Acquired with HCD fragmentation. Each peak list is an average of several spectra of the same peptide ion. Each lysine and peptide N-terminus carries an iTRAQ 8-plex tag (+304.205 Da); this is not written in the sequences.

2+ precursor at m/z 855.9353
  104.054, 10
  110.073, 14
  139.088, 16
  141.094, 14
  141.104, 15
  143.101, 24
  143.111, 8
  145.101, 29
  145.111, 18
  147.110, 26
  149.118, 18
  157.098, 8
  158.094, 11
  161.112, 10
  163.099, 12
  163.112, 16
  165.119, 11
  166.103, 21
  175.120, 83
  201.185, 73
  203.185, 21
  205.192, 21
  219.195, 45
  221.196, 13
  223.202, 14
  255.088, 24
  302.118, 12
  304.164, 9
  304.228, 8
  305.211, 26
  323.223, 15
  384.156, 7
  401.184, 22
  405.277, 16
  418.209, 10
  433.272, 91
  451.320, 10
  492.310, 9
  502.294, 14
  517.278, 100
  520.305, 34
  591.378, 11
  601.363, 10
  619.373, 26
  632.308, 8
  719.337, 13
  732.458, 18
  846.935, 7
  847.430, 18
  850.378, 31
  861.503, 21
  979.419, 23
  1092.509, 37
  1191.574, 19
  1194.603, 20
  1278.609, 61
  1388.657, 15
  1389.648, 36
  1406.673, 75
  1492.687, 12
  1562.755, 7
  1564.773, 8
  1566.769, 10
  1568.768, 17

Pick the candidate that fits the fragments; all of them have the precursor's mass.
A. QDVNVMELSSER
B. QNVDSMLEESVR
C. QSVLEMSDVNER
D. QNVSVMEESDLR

Choice C, QSVLEMSDVNER.

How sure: firm
Peak annotations: 517.278 y4, 433.272 b1, 175.120 y1, 1278.609 y11, 1092.509 y9, 520.305 b2, 850.378 y7, 305.211 cleaved tag, 619.373 b3, 979.419 y8, 401.184 y3-NH3, 861.503 b5, 1194.603 b8, 1191.574 y10, 847.430 prec-NH3++, 732.458 b4, 405.277 a1, 502.294 b2-H2O, 719.337 y6, 591.378 a3, 158.094 y1-NH3, 601.363 b3-H2O, 104.054 Imm-M, 418.209 y3, 304.164 y2, 492.310 a2, 632.308 y5, 846.935 prec-H2O++